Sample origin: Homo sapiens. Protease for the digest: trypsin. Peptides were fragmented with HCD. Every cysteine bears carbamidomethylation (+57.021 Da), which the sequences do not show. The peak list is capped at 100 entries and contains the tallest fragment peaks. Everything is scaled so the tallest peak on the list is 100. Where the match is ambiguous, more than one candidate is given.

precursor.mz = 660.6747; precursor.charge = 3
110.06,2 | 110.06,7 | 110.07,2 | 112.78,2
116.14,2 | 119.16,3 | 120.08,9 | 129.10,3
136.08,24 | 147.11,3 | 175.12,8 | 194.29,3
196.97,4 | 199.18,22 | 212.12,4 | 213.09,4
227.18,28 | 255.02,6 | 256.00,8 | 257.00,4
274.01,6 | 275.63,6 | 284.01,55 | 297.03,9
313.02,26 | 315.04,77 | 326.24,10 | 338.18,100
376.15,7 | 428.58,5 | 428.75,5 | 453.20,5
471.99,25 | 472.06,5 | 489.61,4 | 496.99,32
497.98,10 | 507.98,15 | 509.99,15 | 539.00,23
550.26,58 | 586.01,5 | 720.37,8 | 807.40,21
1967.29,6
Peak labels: Imm-Y = 136.08, y1 = 175.12, a2 = 199.18, internal-PD = 213.09, b2 = 227.18, y4 2+ = 275.63, b3 = 326.24, y2 = 338.18, internal-PDY = 376.15, y3 = 453.20, y4 = 550.26, y6 = 720.37, y7 = 807.40
Peptide candidates:
1) LLVMTGAGISTESGIPDYR, probability 90%
Modified residues: none; Elemental formula: C86H142N22O29S; Calculated mass: 1979.0034 Da; Mass error: -0.6 ppm; Matched intensity: 44%; Bond coverage: 8 of 18; Protein: NAD-dependent protein lipoamidase sirtuin-4, mitochondrial (SIRT4, Q9Y6E7); Position in protein: 57-75; Residues whose order the peaks leave open: M4-E12, G14-I15